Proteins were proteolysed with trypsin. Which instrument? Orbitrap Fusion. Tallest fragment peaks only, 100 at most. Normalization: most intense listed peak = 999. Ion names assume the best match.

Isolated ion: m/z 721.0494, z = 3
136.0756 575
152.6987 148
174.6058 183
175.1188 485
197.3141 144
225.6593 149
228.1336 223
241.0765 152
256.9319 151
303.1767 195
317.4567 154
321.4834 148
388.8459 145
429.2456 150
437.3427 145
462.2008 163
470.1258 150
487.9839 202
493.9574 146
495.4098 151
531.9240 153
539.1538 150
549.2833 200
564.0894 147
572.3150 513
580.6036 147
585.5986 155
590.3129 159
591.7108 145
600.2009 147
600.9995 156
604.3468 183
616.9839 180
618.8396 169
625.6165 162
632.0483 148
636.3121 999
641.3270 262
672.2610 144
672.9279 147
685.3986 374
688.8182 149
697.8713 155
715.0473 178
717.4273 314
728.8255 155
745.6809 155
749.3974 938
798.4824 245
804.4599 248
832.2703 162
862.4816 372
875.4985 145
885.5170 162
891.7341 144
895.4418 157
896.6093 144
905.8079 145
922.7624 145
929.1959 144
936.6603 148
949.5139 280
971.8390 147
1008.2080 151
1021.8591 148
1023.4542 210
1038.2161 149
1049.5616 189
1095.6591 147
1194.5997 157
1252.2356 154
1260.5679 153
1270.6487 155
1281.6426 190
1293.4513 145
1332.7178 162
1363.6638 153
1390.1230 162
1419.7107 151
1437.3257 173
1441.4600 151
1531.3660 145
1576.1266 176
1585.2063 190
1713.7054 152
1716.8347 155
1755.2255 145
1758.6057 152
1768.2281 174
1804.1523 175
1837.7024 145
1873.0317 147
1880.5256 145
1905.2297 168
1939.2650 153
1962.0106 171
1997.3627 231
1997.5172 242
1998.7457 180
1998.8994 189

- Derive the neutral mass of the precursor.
  The calculation (m/z − 1.00728) × 3 returns 2160.126 Da.

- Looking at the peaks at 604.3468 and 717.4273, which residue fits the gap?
  It works out to 113.0805, which fits leucine or isoleucine (L/I) (residue mass 113.0841).

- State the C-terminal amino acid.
  Arginine (R).

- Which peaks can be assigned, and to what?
  175.1188 y_1+ +R; 303.1767 y_2+ +Q; 549.2833 y_4+ +M[Oxidation]V; 636.3121 y_5+ +S; 749.3974 y_6+ +I; 862.4816 y_7+ +L; 949.5139 y_8+ +S; 604.3468 b_6+; 717.4273 b_7+ +L; 804.4599 b_8+ +S; 875.4985 b_9+ +A; 1049.5616 b_11+ +SS; 572.3150 y_5-CH4SO+; 685.3986 y_6-CH4SO+; 798.4824 y_7-CH4SO+; 885.5170 y_8-CH4SO+; 429.2456 b_9-H2O++; 1281.6426 b_13-H2O+; 641.3270 b_13-H2O++; 697.8713 b_14-H2O++; 715.0473 p-H2O+++; 462.2008 int(SM[Oxidation]VQ); 136.0756 imm(Y)

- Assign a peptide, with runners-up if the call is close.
  KGYLAALSASSYSLISM[Oxidation]VQR 0.99

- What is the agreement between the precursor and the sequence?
  We calculate m/z 721.0489, so the error is +0.7 ppm.

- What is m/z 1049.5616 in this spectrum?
  m/z 1049.5616: b_11+, the first 11 residues (KGYLAALSASS), charge 1+.

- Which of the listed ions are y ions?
  y1, y2, y4, y5, y6, y7 and y8.

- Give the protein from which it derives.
  Uncharacterized protein (CHLRE_06g294950v5, A0A2K3DQI2), residues 217 to 236.